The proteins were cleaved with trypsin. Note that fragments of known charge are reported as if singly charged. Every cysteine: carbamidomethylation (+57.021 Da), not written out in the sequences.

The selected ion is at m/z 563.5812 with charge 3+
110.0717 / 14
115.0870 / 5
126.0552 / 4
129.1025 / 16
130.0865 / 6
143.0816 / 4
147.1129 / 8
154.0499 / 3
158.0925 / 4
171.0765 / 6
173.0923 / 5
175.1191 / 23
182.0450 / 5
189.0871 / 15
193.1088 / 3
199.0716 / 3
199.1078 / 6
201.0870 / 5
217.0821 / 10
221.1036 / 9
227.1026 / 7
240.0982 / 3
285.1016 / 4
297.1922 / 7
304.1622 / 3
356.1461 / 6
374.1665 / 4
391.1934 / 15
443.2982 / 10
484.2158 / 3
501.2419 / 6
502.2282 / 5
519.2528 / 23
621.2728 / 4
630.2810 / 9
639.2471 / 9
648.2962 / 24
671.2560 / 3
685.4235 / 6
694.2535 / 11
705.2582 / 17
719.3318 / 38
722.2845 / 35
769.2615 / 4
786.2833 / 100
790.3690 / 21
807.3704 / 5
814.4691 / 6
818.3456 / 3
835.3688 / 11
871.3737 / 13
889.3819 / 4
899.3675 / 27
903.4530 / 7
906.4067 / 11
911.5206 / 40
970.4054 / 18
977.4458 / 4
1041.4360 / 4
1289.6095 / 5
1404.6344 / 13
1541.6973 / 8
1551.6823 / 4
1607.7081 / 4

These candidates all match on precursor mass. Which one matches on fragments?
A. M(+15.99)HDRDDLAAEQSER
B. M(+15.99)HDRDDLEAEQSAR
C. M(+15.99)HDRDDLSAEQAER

A

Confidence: fairly high, 95%
Next best: MH(+15.99)DRDDLAAEQSER, very low, 5%
Peaks accounted for, assuming the first: [(110.0717, "imm H"), (115.0870, "int. AA-CO"), (143.0816, "int. AA"), (158.0925, "y1-NH3"), (173.0923, "int. AE-CO"), (175.1191, "y1"), (189.0871, "int. SE-CO"), (199.0716, "int. SE-H2O"), (201.0870, "int. AE"), (217.0821, "int. SE"), (221.1036, "b2-CH4SO"), (285.1016, "b2"), (304.1622, "y2"), (374.1665, "y3-NH3"), (391.1934, "y3"), (501.2419, "y4-H2O"), (502.2282, "y4-NH3"), (519.2528, "y4"), (630.2810, "y5-H2O"), (648.2962, "y5"), (671.2560, "b5"), (719.3318, "y6"), (722.2845, "b6-CH4SO"), (769.2615, "b6-NH3"), (786.2833, "b6"), (790.3690, "y7"), (835.3688, "b7-CH4SO"), (871.3737, "a7"), (899.3675, "b7"), (903.4530, "y8"), (906.4067, "b8-CH4SO"), (970.4054, "b8"), (977.4458, "b9-CH4SO"), (1041.4360, "b9"), (1289.6095, "y11"), (1404.6344, "y12"), (1541.6973, "y13")]